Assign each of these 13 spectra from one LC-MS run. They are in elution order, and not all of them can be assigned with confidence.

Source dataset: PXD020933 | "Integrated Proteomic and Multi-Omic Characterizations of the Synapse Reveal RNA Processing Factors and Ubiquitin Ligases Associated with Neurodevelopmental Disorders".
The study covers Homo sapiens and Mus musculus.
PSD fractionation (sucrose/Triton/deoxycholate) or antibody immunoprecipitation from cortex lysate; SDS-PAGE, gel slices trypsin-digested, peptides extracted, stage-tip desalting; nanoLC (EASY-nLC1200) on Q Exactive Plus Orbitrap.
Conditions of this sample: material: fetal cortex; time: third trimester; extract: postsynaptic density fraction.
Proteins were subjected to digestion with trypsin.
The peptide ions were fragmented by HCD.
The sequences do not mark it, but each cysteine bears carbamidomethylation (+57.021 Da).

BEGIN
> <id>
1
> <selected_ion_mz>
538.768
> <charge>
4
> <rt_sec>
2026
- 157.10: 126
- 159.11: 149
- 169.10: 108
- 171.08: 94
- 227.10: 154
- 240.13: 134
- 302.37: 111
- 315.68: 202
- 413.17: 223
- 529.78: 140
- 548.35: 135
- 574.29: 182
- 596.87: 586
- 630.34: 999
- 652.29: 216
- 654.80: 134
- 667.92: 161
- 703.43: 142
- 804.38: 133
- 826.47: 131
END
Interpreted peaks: {"y6": 630.34, "y6^2+": 315.68, "y8": 826.47, "b2": 157.10, "b8^2+": 413.17, "b13-H2O^2+": 654.80, "int(PE)": 227.10}
Putative peptide: GVDTEDAHKSNATPVPEVASK (confidence 60%)

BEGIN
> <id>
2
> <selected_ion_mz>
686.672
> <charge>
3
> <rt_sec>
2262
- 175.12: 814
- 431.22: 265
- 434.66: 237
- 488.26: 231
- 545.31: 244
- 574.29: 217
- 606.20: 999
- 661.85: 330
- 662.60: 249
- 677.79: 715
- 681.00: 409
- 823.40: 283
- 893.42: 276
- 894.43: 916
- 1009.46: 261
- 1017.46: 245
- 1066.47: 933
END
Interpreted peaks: {"y1": 175.12, "y4": 545.31, "y6": 823.40, "y7": 894.43, "y8": 1009.46, "y9": 1066.47, "b8-H2O^2+": 431.22, "b9-NH3^2+": 488.26, "b11-NH3^2+": 574.29, "prec-NH3^3+": 681.00}
Putative peptide: QKQASHAQLGDAYDQEIR (confidence 90%)

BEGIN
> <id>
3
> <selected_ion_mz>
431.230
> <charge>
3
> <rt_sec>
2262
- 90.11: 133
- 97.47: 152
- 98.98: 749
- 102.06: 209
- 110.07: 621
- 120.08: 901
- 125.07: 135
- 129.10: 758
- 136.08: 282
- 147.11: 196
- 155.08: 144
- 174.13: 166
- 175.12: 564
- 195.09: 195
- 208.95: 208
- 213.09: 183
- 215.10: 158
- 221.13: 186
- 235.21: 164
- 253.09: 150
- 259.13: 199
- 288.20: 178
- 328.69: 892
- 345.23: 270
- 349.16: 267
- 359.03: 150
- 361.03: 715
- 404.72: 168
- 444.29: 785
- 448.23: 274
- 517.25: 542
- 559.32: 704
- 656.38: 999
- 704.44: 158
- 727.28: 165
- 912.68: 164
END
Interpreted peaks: {"y1": 175.12, "y3": 345.23, "y4": 444.29, "y5": 559.32, "y6": 656.38, "y6^2+": 328.69, "b2": 195.09, "b4": 349.16, "b5": 448.23, "b6-H2O": 517.25, "b6-H2O^2+": 259.13, "int(GP)": 155.08, "int(PD)": 213.09, "imm H": 110.07}
Putative peptide: HGPGVSTPDVAVR (confidence 99%)
Taxon: Homo sapiens

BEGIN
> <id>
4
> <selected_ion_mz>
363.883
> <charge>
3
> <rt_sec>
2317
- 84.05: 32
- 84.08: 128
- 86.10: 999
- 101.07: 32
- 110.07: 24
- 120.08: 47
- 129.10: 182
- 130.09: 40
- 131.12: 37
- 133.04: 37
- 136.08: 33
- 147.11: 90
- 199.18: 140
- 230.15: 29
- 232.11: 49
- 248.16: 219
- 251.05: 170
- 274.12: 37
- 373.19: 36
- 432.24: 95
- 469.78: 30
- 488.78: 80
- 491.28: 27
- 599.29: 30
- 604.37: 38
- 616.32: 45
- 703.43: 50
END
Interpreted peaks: {"y1": 147.11, "y2": 248.16, "y4": 491.28, "y5": 604.37, "y6": 703.43, "y7^2+": 432.24, "y8^2+": 488.78, "y1-H2O": 129.10, "y1-NH3": 130.09, "y2-H2O": 230.15, "a2": 199.18, "int(LC)": 274.12, "int(LCV)": 373.19, "imm K-NH3": 84.08, "imm L/I": 86.10, "imm C(cam)": 133.04}
Putative peptide: LLCVIKDTK (confidence 99%)

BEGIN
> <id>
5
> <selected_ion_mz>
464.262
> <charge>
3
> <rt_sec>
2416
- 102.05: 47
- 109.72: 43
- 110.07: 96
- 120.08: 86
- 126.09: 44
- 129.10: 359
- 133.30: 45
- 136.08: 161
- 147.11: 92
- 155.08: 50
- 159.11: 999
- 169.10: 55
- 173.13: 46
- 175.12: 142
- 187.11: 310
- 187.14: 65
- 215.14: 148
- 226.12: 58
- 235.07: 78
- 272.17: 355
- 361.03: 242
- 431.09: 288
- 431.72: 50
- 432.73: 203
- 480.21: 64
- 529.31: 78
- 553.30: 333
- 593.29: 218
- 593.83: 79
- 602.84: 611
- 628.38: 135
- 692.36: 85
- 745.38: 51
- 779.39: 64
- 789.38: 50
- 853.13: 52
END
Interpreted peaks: {"y1": 175.12, "y2": 272.17, "y4": 529.31, "y5": 628.38, "y9^2+": 553.30, "y10^2+": 602.84, "b2": 187.11, "y10-H2O^2+": 593.83, "b2-H2O": 169.10, "b7-H2O": 745.38, "a2": 159.11, "imm E": 102.05, "imm F": 120.08}
Putative peptide: SVVSFDKVKEPR (confidence 99%)
Taxon: Homo sapiens

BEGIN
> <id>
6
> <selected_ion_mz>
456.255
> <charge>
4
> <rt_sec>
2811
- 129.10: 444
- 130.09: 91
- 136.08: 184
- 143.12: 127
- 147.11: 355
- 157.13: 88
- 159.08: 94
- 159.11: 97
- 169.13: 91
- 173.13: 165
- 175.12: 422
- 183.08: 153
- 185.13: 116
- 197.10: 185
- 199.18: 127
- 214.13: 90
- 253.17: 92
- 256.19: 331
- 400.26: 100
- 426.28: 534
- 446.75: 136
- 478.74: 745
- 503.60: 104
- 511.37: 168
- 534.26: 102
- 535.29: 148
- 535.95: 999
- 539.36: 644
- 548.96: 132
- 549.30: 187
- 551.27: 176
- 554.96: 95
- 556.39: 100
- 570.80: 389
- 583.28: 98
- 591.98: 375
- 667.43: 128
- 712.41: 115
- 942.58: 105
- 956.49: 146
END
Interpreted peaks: {"y1": 147.11, "y6": 712.41, "y8": 956.49, "y8^2+": 478.74, "b4": 426.28, "b5": 539.36, "b6": 667.43, "y1-H2O": 129.10, "y1-NH3": 130.09, "y8-CH4SO^2+": 446.75, "y9-NH3^2+": 534.26, "b2-NH3": 253.17, "a5": 511.37}
Putative peptide: IRVGLQAQPM(ox)HSELVK (confidence 90%)

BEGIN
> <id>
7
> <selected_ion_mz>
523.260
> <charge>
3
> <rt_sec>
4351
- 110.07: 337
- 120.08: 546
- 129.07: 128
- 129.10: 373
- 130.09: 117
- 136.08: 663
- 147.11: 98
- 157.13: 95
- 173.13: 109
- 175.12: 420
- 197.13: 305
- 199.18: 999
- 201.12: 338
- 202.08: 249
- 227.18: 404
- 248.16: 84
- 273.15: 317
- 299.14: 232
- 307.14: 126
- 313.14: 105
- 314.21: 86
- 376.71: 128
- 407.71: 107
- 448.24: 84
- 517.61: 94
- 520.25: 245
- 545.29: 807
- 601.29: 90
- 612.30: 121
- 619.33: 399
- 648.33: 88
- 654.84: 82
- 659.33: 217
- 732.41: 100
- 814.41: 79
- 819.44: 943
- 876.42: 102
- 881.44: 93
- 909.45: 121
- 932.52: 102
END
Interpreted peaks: {"y1": 175.12, "y3": 448.24, "y4": 545.29, "y4^2+": 273.15, "y5": 659.33, "b7": 909.45, "int(RDFT)": 520.25, "imm F": 120.08}
Putative peptide: FLRDFTENPCLR (confidence 90%)
Taxon: Homo sapiens

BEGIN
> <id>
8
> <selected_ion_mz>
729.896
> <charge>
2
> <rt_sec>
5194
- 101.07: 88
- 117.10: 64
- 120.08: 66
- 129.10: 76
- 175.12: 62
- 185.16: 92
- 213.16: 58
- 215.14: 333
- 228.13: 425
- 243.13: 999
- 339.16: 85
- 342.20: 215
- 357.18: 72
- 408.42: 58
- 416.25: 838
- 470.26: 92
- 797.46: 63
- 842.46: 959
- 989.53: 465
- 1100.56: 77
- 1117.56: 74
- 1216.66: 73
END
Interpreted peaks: {"y4": 416.25, "y8": 842.46, "y9": 989.53, "y11": 1216.66, "b2": 243.13, "b3": 342.20, "b4": 470.26, "y1-H2O": 129.10, "y10-NH3": 1100.56, "a2": 215.14, "int(VQ)": 228.13, "int(EVQ-H2O)": 339.16, "int(EVQ)": 357.18, "imm Q": 101.07, "imm F": 120.08}
Putative peptide: IEVQFPETVPTAK (confidence 90%)
Taxon: Homo sapiens

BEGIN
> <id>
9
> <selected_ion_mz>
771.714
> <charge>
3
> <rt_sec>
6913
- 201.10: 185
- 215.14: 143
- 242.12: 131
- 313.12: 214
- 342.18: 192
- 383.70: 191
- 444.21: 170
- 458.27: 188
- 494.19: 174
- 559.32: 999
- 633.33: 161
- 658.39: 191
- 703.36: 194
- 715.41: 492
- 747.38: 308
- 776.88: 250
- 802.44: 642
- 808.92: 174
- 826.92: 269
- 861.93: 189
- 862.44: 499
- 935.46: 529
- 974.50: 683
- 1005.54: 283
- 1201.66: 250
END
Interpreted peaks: {"y6": 633.33, "y7": 747.38, "y14^2+": 776.88, "y16^2+": 861.93, "y17^2+": 935.46, "b5": 444.21, "b4-H2O": 313.12}
Putative peptide: GDSALFAVNGFNM(ox)LINGGSERK (confidence 60%)

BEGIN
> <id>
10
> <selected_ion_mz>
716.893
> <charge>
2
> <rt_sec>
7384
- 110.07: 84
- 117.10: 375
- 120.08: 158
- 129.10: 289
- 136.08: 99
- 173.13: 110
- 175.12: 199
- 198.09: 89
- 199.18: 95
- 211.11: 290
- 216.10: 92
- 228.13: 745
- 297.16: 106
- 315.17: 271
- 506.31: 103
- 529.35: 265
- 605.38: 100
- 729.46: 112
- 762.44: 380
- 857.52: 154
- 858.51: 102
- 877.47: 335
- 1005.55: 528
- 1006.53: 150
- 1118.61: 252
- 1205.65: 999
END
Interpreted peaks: {"y9": 1118.61, "y10": 1205.65, "b2": 228.13, "b3": 315.17, "y1-H2O": 129.10, "b2-NH3": 211.11, "b3-H2O": 297.16, "int(QS-H2O)": 198.09, "int(QS)": 216.10}
Putative peptide: VQSLTEELLCLK (confidence 45%) / VQSLHAPPPSMIR (confidence 15%)
The fragments do not clearly separate these candidates.

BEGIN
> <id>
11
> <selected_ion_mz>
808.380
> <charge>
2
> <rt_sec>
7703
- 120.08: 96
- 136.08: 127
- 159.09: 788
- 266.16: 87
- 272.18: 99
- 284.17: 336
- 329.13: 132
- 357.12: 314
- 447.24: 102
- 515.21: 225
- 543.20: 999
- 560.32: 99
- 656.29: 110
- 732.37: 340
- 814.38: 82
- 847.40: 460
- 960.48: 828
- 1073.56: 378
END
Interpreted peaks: -
Putative peptide: no reliable match

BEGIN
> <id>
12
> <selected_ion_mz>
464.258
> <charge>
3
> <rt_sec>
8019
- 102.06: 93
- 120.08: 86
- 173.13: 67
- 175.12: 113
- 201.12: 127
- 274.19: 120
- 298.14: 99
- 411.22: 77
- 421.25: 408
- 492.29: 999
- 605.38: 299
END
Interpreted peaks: {"y1": 175.12, "y2": 274.19, "y3": 421.25, "y4": 492.29, "y5": 605.38, "b3-H2O": 298.14, "b4-H2O": 411.22, "a2": 201.12, "imm E": 102.06, "imm F": 120.08}
Putative peptide: VESLLDELAFVR (confidence 90%)

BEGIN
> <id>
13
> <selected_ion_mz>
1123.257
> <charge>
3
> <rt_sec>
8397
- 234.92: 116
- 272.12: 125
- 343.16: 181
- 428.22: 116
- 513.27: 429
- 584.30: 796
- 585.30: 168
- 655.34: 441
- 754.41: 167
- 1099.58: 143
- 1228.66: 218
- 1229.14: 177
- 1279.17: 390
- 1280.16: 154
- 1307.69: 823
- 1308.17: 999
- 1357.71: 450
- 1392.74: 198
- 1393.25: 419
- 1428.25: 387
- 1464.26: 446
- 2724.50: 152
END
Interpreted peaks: {"y10": 1099.58, "y26^2+": 1228.66, "y27^2+": 1279.17, "y28^2+": 1307.69, "y30^2+": 1392.74, "y31^2+": 1428.25, "b3": 272.12, "b4": 343.16, "b6": 513.27, "b7": 584.30, "b8": 655.34, "b9": 754.41, "y30^2+ M+1": 1393.25}
Putative peptide: AAEAVAAAVGTGATTAAVM(ox)AAAGIAAIGPAKELEAER (confidence 90%)
Taxon: Homo sapiens